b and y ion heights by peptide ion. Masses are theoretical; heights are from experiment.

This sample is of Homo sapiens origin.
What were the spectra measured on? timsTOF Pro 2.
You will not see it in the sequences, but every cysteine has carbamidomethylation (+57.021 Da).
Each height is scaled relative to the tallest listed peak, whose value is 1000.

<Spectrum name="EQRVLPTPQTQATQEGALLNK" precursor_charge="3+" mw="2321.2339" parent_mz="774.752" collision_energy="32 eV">
<mz_array>586.817 637.341 575.814 824.462 872.484 626.362 725.886 487.269 525.291 558.361 744.425 749.897 848.947 973.531 1049.574 513.278 975.008 1088.572 1172.627 1044.568 362.211 675.362 374.240 615.382 789.915 1150.621 639.844 487.324 1278.680 1273.675</mz_array>
<intensity_array>1000 916 831 800 746 685 677 646 562 562 539 539 531 492 492 477 477 469 408 400 392 392 385 338 315 300 285 246 154 100</intensity_array>
<annotation>"y(11)²⁺" "y(12)²⁺" "b(10)²⁺" "b(7)" "y(8)" "b(5)" "b(13)²⁺" "y(9)²⁺" "b(9)²⁺" "y(5)" "y(7)" "y(14)²⁺" "y(16)²⁺" "y(9)" "b(9)" "b(4)" "b(18)²⁺" "b(20)²⁺" "y(11)" "y(10)" "b(6)²⁺" "b(12)²⁺" "y(3)" "y(6)" "b(14)²⁺" "b(10)" "b(11)²⁺" "y(4)" "b(11)" "y(12)"</annotation>
</Spectrum>

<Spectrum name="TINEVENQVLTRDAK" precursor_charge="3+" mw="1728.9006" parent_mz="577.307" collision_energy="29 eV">
<mz_array>701.370 758.392 814.934 636.849 587.315 522.793 557.293 802.478 590.326 703.410 1044.580 1272.691 930.537 489.278 800.378 1173.622</mz_array>
<intensity_array>1000 852 519 492 370 339 333 323 302 281 254 249 206 175 122 53</intensity_array>
<annotation>"y(12)²⁺" "y(13)²⁺" "y(14)²⁺" "y(11)²⁺" "y(10)²⁺" "y(9)²⁺" "b(5)" "y(7)" "y(5)" "y(6)" "y(9)" "y(11)" "y(8)" "y(4)" "b(7)" "y(10)"</annotation>
</Spectrum>

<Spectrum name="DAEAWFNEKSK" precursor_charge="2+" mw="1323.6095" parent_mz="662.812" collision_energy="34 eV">
<mz_array>752.394 938.473 362.240 1009.510 387.151 491.282 316.114 234.145 605.325 834.342 1138.553 1178.511 573.230 720.299</mz_array>
<intensity_array>1000 436 336 321 313 274 239 220 185 108 108 104 89 42</intensity_array>
<annotation>"y(6)" "y(7)" "y(3)" "y(8)" "b(4)" "y(4)" "b(3)" "y(2)" "y(5)" "b(7)" "y(9)" "b(10)" "b(5)" "b(6)"</annotation>
</Spectrum>

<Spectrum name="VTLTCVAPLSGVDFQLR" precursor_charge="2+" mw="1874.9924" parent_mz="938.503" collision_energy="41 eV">
<mz_array>745.391 674.354 955.528 1131.616 1202.653 1301.721 415.255 288.203 921.479 678.357 416.262 563.330 834.447 1198.650 842.444 575.286 1313.677 777.425 1034.563 1562.800</mz_array>
<intensity_array>1000 766 702 562 468 450 398 363 327 310 275 269 269 269 257 251 175 135 129 99</intensity_array>
<annotation>"b(7)" "b(6)" "b(9)" "y(10)" "y(11)" "y(12)" "b(4)" "y(2)" "y(8)" "y(5)" "y(3)" "y(4)" "y(7)" "b(12)" "b(8)" "b(5)" "b(13)" "y(6)" "y(9)" "y(14)"</annotation>
</Spectrum>

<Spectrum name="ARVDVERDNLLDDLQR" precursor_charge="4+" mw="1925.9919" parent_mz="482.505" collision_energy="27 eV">
<mz_array>528.265 303.178 584.807 698.863 646.315 442.241 693.852 416.262 759.400 531.289 541.309 756.376 471.244 670.352</mz_array>
<intensity_array>1000 926 904 726 526 511 452 444 430 378 348 289 281 252</intensity_array>
<annotation>"b(9)²⁺" "y(2)" "b(10)²⁺" "b(12)²⁺" "y(5)" "b(4)" "y(11)²⁺" "y(3)" "y(6)" "y(4)" "b(5)" "b(13)²⁺" "b(8)²⁺" "b(6)"</annotation>
</Spectrum>

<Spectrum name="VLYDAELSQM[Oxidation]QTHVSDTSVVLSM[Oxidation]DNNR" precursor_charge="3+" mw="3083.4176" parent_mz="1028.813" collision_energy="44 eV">
<mz_array>804.414 1197.555 1141.013 575.780 691.330 727.333 1167.070 1097.497 967.944 865.383 665.267 1011.460 845.397 1355.108 917.420 959.950 1297.595 752.299 1262.076 1019.504 289.162 1110.528 376.223 562.287 1063.520 891.446 1493.182 1150.552 491.250 1210.586 964.452 518.232 1251.600 403.205</mz_array>
<intensity_array>1000 882 871 850 850 850 839 828 807 785 753 709 667 667 645 570 559 538 505 473 452 452 441 441 441 419 419 387 365 333 280 258 247 237</intensity_array>
<annotation>"b(7)" "y(21)²⁺" "y(20)²⁺" "y(10)²⁺" "b(6)" "y(13)²⁺" "b(21)²⁺" "y(19)²⁺" "b(17)²⁺" "y(7)" "y(5)" "b(18)²⁺" "y(15)²⁺" "y(24)²⁺" "b(16)²⁺" "y(17)²⁺" "y(23)²⁺" "y(6)" "y(22)²⁺" "b(9)" "y(2)" "b(20)²⁺" "b(3)" "b(5)" "y(9)" "b(8)" "y(26)²⁺" "y(10)" "b(4)" "b(22)²⁺" "y(8)" "y(4)" "y(11)" "y(3)"</annotation>
</Spectrum>

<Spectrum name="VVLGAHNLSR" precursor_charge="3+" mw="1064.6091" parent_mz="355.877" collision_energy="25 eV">
<mz_array>754.395 489.278 313.672 434.243 377.701 697.374 626.337 375.235 349.191 867.480 262.151</mz_array>
<intensity_array>1000 549 413 385 283 283 252 231 196 129 112</intensity_array>
<annotation>"y(7)" "y(4)" "y(5)²⁺" "y(8)²⁺" "y(7)²⁺" "y(6)" "y(5)" "y(3)" "y(6)²⁺" "y(8)" "y(2)"</annotation>
</Spectrum>

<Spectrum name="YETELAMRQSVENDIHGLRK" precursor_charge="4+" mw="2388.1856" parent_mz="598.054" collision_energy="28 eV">
<mz_array>476.770 473.319 634.341 293.113 305.693 841.941 776.421 723.462 952.532 610.378 362.235 877.460 541.291 838.489 934.002 833.872 698.371 416.298 605.282 394.161 998.523 1308.625 1395.734 1081.575 590.825 636.288 523.203 1122.525</mz_array>
<intensity_array>1000 846 823 738 723 700 685 669 654 623 615 608 577 569 569 562 546 523 508 446 385 385 385 354 338 338 331 215</intensity_array>
<annotation>"y(8)²⁺" "y(4)" "y(11)²⁺" "b(2)" "y(5)²⁺" "y(14)²⁺" "y(13)²⁺" "y(6)" "y(8)" "y(5)" "y(6)²⁺" "y(15)²⁺" "y(9)²⁺" "y(7)" "y(16)²⁺" "b(14)²⁺" "y(12)²⁺" "y(3)" "b(10)²⁺" "b(3)" "y(17)²⁺" "b(11)" "y(12)" "y(9)" "y(10)²⁺" "b(5)" "b(4)" "b(9)"</annotation>
</Spectrum>

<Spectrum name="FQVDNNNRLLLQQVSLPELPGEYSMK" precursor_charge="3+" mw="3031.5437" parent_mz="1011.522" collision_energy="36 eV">
<mz_array>1160.126 728.389 575.776 1150.545 841.952 811.365 924.450 792.418 528.249 1263.629 607.817 885.468 365.185 718.315 1111.600 942.010 664.359 1055.058 375.203 1350.661 1327.712 1577.788 1053.492 1449.729 1214.628 1455.770</mz_array>
<intensity_array>1000 874 839 839 828 805 793 736 667 655 632 575 563 552 529 483 471 448 402 310 287 276 253 149 126 126</intensity_array>
<annotation>"b(20)²⁺" "b(12)²⁺" "y(10)²⁺" "y(10)" "b(14)²⁺" "y(7)" "y(8)" "b(13)²⁺" "y(4)" "y(11)" "b(10)²⁺" "b(15)²⁺" "y(3)" "b(6)" "b(19)²⁺" "b(16)²⁺" "b(11)²⁺" "b(18)²⁺" "b(3)" "y(12)" "b(11)" "y(14)" "y(9)" "y(13)" "b(10)" "b(12)"</annotation>
</Spectrum>